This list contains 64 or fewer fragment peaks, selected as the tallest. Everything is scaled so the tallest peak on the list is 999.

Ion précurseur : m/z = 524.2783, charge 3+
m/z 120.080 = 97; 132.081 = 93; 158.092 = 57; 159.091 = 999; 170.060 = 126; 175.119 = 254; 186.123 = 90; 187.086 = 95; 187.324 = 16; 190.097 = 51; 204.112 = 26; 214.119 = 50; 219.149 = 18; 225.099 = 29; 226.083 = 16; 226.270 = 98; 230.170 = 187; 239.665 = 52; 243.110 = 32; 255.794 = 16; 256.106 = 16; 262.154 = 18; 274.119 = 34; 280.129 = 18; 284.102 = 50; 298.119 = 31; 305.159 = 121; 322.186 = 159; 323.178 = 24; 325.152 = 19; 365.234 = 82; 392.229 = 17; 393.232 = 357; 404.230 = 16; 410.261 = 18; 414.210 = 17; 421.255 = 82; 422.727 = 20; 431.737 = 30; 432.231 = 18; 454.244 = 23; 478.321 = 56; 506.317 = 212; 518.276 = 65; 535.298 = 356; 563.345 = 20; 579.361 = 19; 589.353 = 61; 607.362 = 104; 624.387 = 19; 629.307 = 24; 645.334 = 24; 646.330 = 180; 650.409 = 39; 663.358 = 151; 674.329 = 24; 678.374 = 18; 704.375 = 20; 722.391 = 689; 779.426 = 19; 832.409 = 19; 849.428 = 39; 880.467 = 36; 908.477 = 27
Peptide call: [TMT6plex]-YITDWQNVFR 0.99
Modifications: a TMT 6/10/11-plex tag on the N-terminus; Chemical formula: C71[13C]4H108N17[15N]O19; Monoisotopic mass: 1569.8143 Da; Precursor mass error: -0.8 ppm; Backbone bonds with an ion: 9 of 9; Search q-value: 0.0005; From protein: Programmed cell death protein 6 (PDCD6, O75340); Species: Homo sapiens
Ions assigned: imm W (159.09) | b4 (722.39) | b1 (393.23) | y4 (535.30) | y1 (175.12) | b2 (506.32) | cleaved tag (230.17) | y5-NH3 (646.33) | y2 (322.19) | y5 (663.36) | y2-NH3 (305.16) | b3 (607.36) | imm F (120.08) | int NV-CO (186.12) | a1 (365.23) | y3 (421.26) | precursor-H2O^3 (518.28) | b3-H2O (589.35) | y1-NH3 (158.09) | a2 (478.32) | int NV (214.12) | y6 (849.43) | int QN (243.11) | b5 (908.48) | b4-H2O (704.38) | y6-NH3 (832.41) | y3-NH3 (404.23)

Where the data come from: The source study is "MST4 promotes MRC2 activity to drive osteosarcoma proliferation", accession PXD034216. Sample origin: Homo sapiens. Conditions of this sample: strain: SaOS-2; material: osteosarcoma cells; tmt mix: MST4 overexpression and empty vector control, three replicates each. Proteins were cut into peptides with trypsin. Precursors were fragmented using HCD; instrument: Orbitrap Fusion.